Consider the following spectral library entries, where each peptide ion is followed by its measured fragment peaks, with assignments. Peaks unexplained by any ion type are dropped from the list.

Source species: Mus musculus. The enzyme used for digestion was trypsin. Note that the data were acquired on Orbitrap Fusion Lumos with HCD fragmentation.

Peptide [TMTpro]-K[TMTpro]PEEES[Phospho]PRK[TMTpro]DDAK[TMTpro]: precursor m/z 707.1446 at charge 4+
305.214 256 <tag ion>
369.262 317 <b1++>
451.320 178 <y1+>
479.960 244 <y7+++>
522.357 353 <y2+>
546.831 65 <b4++>
637.383 169 <y3+>
645.863 319 <b6-H3PO4++>
682.650 944 <prec-H3PO4++++>
682.900 1000 <prec-H3PO4++++ isotope>
719.437 572 <y7++>
737.516 318 <b1+>
916.516 60 <internal-PRK[TMTpro]DD>
996.038 243 <y12-H3PO4++>
1092.651 58 <b4+>
1290.716 175 <b6-H3PO4+>
How sure: near certain, 99%

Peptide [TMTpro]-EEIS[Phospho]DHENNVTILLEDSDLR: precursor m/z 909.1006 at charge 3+
110.071 246 <imm. H>
175.119 171 <y1+>
271.176 65 <y2-NH3+>
288.203 1000 <y2+>
305.214 69 <tag ion>
434.256 94 <b1+>
490.262 293 <y4+>
499.249 489 <b6-H3PO4++>
563.299 134 <b2+>
563.770 391 <b7-H3PO4++>
605.288 124 <y5+>
620.792 383 <b8-H3PO4++>
676.385 69 <b3+>
677.813 650 <b9-H3PO4++>
727.346 199 <b10-H3PO4++>
734.330 151 <y6+>
777.870 81 <b11-H3PO4++>
817.853 53 <b11-H2O++>
847.415 333 <y7+>
860.431 524 <b5-H3PO4+>
960.498 418 <y8+>
997.490 107 <b6-H3PO4+>
1073.582 332 <y9+>
1174.630 800 <y10+>
1273.700 157 <y11+>
1387.742 133 <y12+>
1484.760 56 <y13-NH3+>
1501.784 180 <y13+>
1630.829 70 <y14+>
How sure: near certain, 99%